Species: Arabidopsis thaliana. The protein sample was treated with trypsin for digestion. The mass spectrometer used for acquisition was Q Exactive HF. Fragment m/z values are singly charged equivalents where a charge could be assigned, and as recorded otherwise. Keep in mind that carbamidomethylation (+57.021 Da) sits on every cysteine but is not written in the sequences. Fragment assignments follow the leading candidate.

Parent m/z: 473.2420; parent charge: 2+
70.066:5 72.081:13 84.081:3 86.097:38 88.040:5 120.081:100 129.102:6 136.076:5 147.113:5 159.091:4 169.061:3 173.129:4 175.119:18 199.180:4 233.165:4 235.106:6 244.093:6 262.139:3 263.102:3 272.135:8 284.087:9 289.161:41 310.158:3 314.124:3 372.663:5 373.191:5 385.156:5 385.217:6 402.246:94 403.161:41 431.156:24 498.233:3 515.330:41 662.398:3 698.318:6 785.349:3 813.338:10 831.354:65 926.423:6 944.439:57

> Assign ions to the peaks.
mz,ion
175.12,y1
289.16,y2
402.25,y3
515.33,y4
662.40,y5
169.06,b2
284.09,b3
431.16,b4
272.14,y2-NH3
385.22,y3-NH3
403.16,a4
235.11,DF-CO internal
263.10,DF internal
86.10,imm(L/I)
88.04,imm(D)
120.08,imm(F)

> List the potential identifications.
(pyro)-QGDFLLNR
Posterior probability: 99%